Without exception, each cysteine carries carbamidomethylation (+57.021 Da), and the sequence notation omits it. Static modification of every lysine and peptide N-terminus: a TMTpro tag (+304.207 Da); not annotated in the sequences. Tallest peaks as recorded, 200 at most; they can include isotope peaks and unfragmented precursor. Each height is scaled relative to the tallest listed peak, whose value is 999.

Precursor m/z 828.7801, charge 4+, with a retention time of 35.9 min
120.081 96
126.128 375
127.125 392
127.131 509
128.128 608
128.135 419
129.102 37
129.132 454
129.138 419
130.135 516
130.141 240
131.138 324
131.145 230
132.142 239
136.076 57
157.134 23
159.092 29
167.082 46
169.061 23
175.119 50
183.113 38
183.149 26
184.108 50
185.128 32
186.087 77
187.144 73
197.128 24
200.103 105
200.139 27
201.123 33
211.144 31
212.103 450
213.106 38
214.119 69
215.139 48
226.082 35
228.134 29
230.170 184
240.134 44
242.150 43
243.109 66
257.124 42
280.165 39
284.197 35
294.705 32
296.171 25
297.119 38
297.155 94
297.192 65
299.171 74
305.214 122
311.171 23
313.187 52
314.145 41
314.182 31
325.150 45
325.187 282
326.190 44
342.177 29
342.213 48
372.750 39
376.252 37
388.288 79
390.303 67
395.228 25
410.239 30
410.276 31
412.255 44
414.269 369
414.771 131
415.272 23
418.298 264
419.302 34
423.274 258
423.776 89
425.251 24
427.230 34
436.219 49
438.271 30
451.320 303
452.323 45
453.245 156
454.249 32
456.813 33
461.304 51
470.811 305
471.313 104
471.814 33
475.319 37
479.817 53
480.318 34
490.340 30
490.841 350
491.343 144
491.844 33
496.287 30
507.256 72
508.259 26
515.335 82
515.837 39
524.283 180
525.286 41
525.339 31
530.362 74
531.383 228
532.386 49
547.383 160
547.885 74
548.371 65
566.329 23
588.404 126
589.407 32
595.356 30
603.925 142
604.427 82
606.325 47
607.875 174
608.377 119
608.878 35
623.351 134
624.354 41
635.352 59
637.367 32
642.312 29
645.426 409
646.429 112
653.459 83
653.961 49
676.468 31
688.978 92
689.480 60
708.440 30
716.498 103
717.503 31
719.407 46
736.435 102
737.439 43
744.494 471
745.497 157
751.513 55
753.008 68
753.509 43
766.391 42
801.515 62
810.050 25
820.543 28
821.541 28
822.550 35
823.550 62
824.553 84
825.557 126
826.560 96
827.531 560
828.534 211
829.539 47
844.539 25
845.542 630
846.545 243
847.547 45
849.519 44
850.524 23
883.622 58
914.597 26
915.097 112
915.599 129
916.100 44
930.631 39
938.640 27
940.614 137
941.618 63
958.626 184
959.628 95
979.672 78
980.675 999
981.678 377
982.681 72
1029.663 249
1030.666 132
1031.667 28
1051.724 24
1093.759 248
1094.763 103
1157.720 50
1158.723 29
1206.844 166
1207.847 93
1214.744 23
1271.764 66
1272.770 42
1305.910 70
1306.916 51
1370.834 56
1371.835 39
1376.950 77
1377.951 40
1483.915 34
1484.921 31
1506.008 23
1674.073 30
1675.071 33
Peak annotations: 980.675 y3, 845.542 b6, 128.128 reporter ion, 130.135 reporter ion, 127.131 reporter ion, 744.494 b5, 129.132 reporter ion, 212.103 internal PN, 128.135 reporter ion, 129.138 reporter ion, 645.426 b4, 127.125 reporter ion, 981.678 y3 isotope, 126.128 reporter ion, 490.841 y3++, 131.138 reporter ion, 451.320 y1, 325.187 internal LPN, 418.298 b1, 1029.663 b8, 1093.759 y4, 846.545 b6 isotope, 130.141 reporter ion, 132.142 reporter ion, 131.145 reporter ion, 531.383 b2, 958.626 b7, 524.283 internal PNIQA, 1206.844 y5, 547.383 y4++, 745.497 b5 isotope, 453.245 internal PNIQ, 491.343 y3++ isotope, 603.925 y5++, 940.614 b7-H2O, 623.351 internal PNIQAV, 1030.666 b8 isotope, 915.599 y11++ isotope, 588.404 b3, 305.214 intact tag, 915.097 y11++, 646.429 b4 isotope, 200.103 internal AQ, 716.498 a5, 1094.763 y4 isotope, 959.628 b7 isotope, 1207.847 y5 isotope, 688.978 y7++, 653.459 y6++, 604.427 y5++ isotope, 1376.950 y7, 186.087 internal QG, 299.171 internal QAV, 547.885 y4++ isotope, 530.362 internal PK, 187.144 internal TI-CO, 982.681 y3 2nd isotope, 1305.910 y6, 214.119 internal GGV, 753.008 y8++, 390.303 a1, 1271.764 b11, 243.109 internal QGG, 941.618 b7-H2O isotope, 689.480 y7++ isotope, 883.622 y2, 1370.834 b12, 313.187 internal IAQ, 1306.916 y6 isotope, 184.108 internal PN-CO, 1157.720 b9, 653.961 y6++ isotope, 532.386 b2 isotope, 215.139 internal TI, 452.323 y1 isotope, 847.547 b6 2nd isotope, 916.100 y11++ 2nd isotope, 412.255 internal IQAV, 326.190 internal LPN isotope, 242.150 internal IQ, 753.509 y8++ isotope, 1272.770 b11 isotope, 257.124 internal AQG, 525.286 internal PNIQA isotope, 314.145 internal AQGG, 624.354 internal PNIQAV isotope, 1377.951 y7 isotope, 1371.835 b12 isotope, 930.631 a7, 213.106 internal PN isotope, 183.113 internal VT-H2O, 284.197 internal AVL, 419.302 b1 isotope, 427.230 internal NIQA, 1483.915 b13, 491.844 y3++ 2nd isotope, 201.123 internal VT, 589.407 b3 isotope, 454.249 internal PNIQ isotope, 185.128 internal IA, 717.503 a5 isotope, 211.144 internal LP, 1484.921 b13 isotope, 438.271 internal LPNI, 342.177 internal QGGV, 1158.723 b9 isotope, 228.134 internal NI, 1031.667 b8 2nd isotope, 200.139 internal NI-CO, 183.149 internal LP-CO, 197.128 internal TI-H2O, 157.134 internal IA-CO, 1214.744 b10
Suggested sequence: LLGGVTIAQGGVLPNIQAVLLPKK (very strong, 99%)
Modified residues: only the fixed ones
Calculated monoisotopic mass: 3311.0890 Da
Cleavages seen: 21 of 23
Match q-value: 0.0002
Observed mass: 3311.091 Da
Residues whose order the peaks leave open: P14-I16

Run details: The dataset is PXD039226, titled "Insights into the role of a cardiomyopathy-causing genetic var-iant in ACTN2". The sample under study is from Mus musculus. Experimental condition: strain: C57BL/6J; material: embryonic heart ventricle; time: embryonic day 15.5; multiplexed genotypes: wild type and homozygous Actn2 p.Met228Thr (6 each). The proteins were cleaved with trypsin. Recorded on Q Exactive HF.